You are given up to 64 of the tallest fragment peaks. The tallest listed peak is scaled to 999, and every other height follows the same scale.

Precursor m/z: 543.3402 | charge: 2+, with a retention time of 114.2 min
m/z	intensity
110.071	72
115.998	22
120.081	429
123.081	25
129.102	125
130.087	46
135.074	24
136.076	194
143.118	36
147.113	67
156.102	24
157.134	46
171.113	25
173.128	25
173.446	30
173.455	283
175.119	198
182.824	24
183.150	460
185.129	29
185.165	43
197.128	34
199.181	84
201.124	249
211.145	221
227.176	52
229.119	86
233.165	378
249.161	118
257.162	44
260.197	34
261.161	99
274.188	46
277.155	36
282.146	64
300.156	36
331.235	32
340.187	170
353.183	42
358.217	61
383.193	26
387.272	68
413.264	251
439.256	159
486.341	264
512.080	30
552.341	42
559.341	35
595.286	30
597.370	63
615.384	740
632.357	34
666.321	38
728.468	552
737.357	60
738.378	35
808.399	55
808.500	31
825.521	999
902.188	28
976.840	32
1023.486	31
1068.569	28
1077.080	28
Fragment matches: 825.52 y7 | 615.38 y5 | 728.47 y6 | 183.15 int PL-CO | 120.08 immonium F | 233.17 a2 | 486.34 y4 | 413.26 y7^2 | 201.12 int EV-CO | 211.15 int PL | 175.12 y1 | 340.19 int PLE | 439.26 int PLEV | 261.16 b2 | 229.12 int EV | 387.27 y3 | 597.37 y5-H2O | 358.22 b3 | 274.19 y2 | 257.16 y2-NH3 | 552.34 int PLEVI | 808.50 y7-NH3
Candidate: IFPLEVIVR (99%)
Molecular formula: C53H88N12O12 | Monoisotopic mass: 1084.6645 Da | Intensity explained: 72% | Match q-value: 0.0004 | From protein: Phosphoribosylaminoimidazole-succinocarboxamide synthase (purC, Q8REV1) | Protein positions: 86-94

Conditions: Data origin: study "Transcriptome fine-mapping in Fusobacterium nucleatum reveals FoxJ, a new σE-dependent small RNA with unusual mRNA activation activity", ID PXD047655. The sample was obtained from Fusobacterium nucleatum subsp. nucleatum ATCC 23726. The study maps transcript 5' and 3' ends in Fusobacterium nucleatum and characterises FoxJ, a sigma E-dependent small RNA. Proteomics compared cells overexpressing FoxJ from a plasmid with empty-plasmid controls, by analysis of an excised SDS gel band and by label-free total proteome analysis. The sample: strain: ATCC 23726; material: cells; genome: NZ_CP028109.1. Digest: trypsin. Tandem mass spectra were obtained on Orbitrap Fusion by means of HCD fragmentation.